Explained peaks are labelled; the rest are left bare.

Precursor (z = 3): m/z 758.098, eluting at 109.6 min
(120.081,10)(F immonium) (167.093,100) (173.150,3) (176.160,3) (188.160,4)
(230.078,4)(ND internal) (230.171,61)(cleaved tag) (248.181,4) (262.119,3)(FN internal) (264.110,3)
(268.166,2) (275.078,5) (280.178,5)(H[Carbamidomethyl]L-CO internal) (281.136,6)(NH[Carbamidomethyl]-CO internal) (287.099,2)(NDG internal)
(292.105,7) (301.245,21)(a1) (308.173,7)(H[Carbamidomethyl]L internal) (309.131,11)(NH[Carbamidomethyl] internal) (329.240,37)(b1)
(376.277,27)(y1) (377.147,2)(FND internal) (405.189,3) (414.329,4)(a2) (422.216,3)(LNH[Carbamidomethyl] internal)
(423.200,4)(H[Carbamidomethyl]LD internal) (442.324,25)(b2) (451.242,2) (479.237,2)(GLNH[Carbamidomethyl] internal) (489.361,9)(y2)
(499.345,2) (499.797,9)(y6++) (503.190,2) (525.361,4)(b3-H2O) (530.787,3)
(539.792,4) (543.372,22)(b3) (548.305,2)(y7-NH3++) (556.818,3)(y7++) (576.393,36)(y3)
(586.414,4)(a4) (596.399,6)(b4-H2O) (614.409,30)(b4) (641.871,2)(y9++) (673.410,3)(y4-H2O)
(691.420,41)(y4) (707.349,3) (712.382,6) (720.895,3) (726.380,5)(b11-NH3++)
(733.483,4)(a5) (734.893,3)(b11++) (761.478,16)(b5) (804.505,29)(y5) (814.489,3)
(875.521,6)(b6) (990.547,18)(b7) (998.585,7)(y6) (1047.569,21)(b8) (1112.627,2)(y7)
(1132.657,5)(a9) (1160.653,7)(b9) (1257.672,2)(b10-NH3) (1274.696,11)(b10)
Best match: [TMT6plex]-VITAFNDGLNH[Carbamidomethyl]LDSLK[TMT6plex]
Reliability: 90%
Bond coverage: 15 of 15

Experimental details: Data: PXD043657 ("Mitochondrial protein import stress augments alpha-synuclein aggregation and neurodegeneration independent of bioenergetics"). This one is from Mus musculus. Recorded for this sample: material: spinal cord, Triton X-100 insoluble fraction; extract: 0.5% Triton X-100 insoluble fraction. Digestion of the proteins employed trypsin. The data come from Orbitrap Fusion Lumos.